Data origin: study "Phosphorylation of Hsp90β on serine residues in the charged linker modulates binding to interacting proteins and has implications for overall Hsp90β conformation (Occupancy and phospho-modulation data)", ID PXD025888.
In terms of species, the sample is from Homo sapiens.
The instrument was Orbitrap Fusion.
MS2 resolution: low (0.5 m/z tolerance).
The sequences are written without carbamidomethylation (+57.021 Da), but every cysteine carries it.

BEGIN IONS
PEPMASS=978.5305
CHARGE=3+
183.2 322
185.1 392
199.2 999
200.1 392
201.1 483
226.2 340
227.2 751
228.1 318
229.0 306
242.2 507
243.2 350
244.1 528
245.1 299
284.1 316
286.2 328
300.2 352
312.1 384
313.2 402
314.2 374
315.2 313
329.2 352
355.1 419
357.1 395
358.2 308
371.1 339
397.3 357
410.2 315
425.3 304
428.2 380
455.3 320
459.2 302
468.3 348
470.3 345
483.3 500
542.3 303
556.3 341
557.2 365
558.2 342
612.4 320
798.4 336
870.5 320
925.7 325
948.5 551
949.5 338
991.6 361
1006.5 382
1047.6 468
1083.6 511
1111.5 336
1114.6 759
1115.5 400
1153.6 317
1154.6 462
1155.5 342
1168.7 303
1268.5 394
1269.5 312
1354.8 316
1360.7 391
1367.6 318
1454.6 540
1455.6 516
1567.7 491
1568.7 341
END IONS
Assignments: 242.2 is y2 +SK[Label:13C(6)15N(2)]; 313.2 is y3 +A; 428.2 is y4 +D; 556.3 is y5 +Q; 798.4 is y7 +LE; 1006.5 is y9 +HA; 1153.6 is y10 +F; 1268.5 is y11 +D; 1367.6 is y12 +V; 1454.6 is y13 +S; 1567.7 is y14 +L; 227.2 is b2 +LL; 371.1 is b4 +SG; 470.3 is b5 +V; 199.2 is a2; 286.2 is a3; 1269.5 is y11 13C; 1455.6 is y13 13C; 1568.7 is y14 13C
Ranked matches:
1) LLSGVEAVNSIVALLSVDFHALEQDASK[Label:13C(6)15N(2)] (secure)
Modifications: a heavy SILAC label on K28
Molecular formula: C124[13C]6H213N31[15N]2O43
Monoisotopic mass: 2932.5637 Da
Precursor mass error: +2.0 ppm
Intensity explained: 33%
Backbone bonds with an ion: 14 of 27
Measured neutral mass: 2932.570 Da
Stretches of unproven order: S3-G4, E6-L14, H20-A21, L22-E23, S27-K28